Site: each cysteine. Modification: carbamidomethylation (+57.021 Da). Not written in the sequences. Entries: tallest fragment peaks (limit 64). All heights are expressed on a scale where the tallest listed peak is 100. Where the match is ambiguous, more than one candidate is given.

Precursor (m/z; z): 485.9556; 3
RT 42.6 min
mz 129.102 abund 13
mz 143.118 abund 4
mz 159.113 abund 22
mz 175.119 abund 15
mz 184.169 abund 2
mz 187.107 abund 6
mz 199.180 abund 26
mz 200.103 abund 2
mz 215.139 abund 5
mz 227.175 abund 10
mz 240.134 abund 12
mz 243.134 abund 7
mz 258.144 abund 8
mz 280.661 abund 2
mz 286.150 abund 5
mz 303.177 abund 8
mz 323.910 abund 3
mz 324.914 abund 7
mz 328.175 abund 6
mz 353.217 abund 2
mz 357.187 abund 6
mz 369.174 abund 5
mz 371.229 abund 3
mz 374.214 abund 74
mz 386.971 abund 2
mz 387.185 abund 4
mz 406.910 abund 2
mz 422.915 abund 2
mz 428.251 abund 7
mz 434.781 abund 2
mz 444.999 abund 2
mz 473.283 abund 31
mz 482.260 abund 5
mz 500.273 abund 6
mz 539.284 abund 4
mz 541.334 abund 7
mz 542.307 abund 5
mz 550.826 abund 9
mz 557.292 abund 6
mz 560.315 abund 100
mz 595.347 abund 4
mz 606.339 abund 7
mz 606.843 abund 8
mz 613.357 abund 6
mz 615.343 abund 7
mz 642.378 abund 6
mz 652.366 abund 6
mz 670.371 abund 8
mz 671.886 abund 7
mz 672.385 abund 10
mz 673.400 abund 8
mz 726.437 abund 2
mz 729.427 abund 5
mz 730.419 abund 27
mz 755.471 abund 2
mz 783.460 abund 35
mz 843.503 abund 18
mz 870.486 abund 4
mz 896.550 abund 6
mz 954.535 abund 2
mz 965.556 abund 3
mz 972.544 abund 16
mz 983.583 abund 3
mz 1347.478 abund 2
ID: ILEKELGISVAQR, almost certain
Chemical formula: C64H114N18O20 | Calculated monoisotopic mass: 1454.8457 Da | Matched intensity: 85% | Bond coverage: 12 of 12 | Protein's organism: Homo sapiens | Observed mass: 1454.845 Da | Stretches of unproven order: none
Peaks accounted for:
175.119,y(1)+
303.177,y(2)+
374.214,y(3)+
473.283,y(4)+
560.315,y(5)+
280.661,y(5)++
673.400,y(6)+
730.419,y(7)+
843.503,y(8)+
972.544,y(9)+
550.826,y(10)++
615.343,y(11)++
671.886,y(12)++
227.175,b(2)+
613.357,b(5)+
726.437,b(6)+
783.460,b(7)+
896.550,b(8)+
983.583,b(9)+
286.150,y(2)-NH3+
357.187,y(3)-NH3+
542.307,y(5)-H2O+
954.535,y(9)-H2O+
606.339,y(11)-H2O++
595.347,b(5)-H2O+
965.556,b(9)-H2O+
199.180,a(2)+
755.471,a(7)+
159.113,SV-CO internal
187.107,SV internal
200.103,AQ internal
215.139,LE-CO internal
240.134,EK-H2O internal
243.134,LE internal
258.144,EK internal
353.217,LEK-H2O internal
369.174,EKE-H2O internal
371.229,LEK internal
387.185,EKE internal
428.251,KELG internal
500.273,LEKE internal
606.843,y(11)-H2O++ iso1
672.385,y(12)++ iso1

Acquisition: The analysed material came from Homo sapiens. Protein cleavage by trypsin. Peptides were fragmented with HCD.